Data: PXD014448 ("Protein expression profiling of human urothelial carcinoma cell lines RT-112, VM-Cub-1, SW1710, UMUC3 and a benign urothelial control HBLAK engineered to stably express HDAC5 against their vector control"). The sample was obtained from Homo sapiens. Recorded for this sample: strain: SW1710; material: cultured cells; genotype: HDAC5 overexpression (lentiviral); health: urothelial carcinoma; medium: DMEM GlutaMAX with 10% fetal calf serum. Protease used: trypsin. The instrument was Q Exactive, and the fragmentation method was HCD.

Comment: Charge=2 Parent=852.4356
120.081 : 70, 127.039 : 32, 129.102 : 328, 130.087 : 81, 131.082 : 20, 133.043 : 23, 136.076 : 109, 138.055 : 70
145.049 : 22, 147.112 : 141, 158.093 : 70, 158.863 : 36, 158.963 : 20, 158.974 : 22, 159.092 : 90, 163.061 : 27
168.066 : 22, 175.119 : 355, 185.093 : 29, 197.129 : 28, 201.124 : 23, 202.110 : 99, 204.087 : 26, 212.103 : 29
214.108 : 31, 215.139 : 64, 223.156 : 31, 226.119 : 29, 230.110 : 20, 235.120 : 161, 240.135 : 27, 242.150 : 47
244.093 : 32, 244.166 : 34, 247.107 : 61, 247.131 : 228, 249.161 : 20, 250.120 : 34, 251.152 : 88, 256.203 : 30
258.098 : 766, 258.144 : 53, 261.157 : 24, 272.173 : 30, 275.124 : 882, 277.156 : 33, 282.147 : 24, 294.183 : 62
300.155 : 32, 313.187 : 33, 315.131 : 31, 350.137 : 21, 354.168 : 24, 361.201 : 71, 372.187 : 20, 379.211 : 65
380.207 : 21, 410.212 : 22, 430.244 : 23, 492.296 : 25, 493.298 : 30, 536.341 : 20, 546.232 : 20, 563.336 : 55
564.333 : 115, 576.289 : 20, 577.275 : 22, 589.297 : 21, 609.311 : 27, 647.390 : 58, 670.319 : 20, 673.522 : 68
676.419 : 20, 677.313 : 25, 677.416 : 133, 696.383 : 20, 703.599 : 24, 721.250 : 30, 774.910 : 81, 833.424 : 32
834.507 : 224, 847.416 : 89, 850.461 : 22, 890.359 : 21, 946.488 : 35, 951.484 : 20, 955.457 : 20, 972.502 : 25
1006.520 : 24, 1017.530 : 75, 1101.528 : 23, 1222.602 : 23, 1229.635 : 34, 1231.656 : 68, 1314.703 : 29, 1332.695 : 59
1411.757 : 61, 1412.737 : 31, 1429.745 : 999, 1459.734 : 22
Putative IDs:
1. HHPTTLAVGIC(cam)SPASR - confident, 99%
Elemental formula: C72H118N24O22S
Calculated mass: 1702.8573 Da
Cleavages seen: 9 of 15
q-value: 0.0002
Protein: CD70 antigen (CD70, P32970)
Residues: 123-138
Taxon: Homo sapiens
Order not fixed by the main ion series: T5-L6, G9-I10, C11-S12, P13-S15
Labelled peaks:
175.12	y1 +R
430.24	y4 +PAS
677.31	y6 +C(cam)S
847.42	y8 +GI
946.49	y9 +V
1017.53	y10 +A
1231.66	y12 +TL
1332.70	y13 +T
1429.75	y14 +P
275.12	b2 +HH
372.19	b3 +P
158.09	y1-NH3
1314.70	y13-H2O
1411.76	y14-H2O
1412.74	y14-NH3
774.91	y15-H2O^2+
354.17	b3-H2O
247.13	a2
185.09	internal SP
197.13	internal TL-H2O
215.14	internal TL
235.12	internal HP
133.04	immonium C(cam)